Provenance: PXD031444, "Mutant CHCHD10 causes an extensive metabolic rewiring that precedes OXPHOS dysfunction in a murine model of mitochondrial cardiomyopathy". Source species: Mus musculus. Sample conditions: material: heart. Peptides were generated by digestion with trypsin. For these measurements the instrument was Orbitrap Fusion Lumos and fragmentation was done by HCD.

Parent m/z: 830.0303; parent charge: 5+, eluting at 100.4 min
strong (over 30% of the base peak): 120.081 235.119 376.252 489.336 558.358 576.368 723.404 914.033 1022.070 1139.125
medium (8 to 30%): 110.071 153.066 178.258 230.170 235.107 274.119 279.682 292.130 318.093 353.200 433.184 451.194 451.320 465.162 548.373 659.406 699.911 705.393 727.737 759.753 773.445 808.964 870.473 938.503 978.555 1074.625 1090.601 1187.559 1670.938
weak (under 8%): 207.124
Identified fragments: 110.071 (Imm-H) | 120.081 (Imm-F) | 207.124 (internal PH-CO) | 235.107 (internal FS) | 235.119 (internal PH) | 274.119 (internal FGS-H2O) | 292.130 (internal FGS) | 318.093 (internal SDD) | 376.252 (b1) | 451.194 (internal PHSE) | 451.320 (y1) | 465.162 (internal FSDD) | 489.336 (b2) | 548.373 (a3) | 558.358 (b3-H2O) | 576.368 (b3) | 659.406 (b4-CH4SO) | 699.911 (y11 2+) | 705.393 (b4-H2O) | 723.404 (b4) | 759.753 (y19 3+) | 773.445 (y12 2+) | 808.964 (y13 2+) | 870.473 (b5) | 914.033 (y15 2+) | 978.555 (y16 2+) | 1022.070 (y17 2+) | 1074.625 (y8) | 1090.601 (y18 2+) | 1139.125 (y19 2+) | 1187.559 (b8)
Top hit: [+304.2071]-ALSM[+15.9949]FSDDFGSFMLPHSEPLAFPARPGGQGNIK[+304.2071]
Estimated confidence: 99%
Modifications: a TMTpro tag on the N-terminus, oxidation on M4 and a TMTpro tag on K33
Elemental formula: C175[13C]14H287N43[15N]4O53S2
Calculated mass: 4145.1000 Da
Matched intensity: 88%
Backbone bonds with an ion: 16 of 32
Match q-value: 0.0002
Source protein: Heat shock protein beta-7 (Hspb7, P35385)
Protein's organism: Mus musculus
Precursor neutral mass: 4145.115 Da
Order not fixed by the main ion series: S6-D8, F9-L14, P19-L20, P23-R25, P26-I32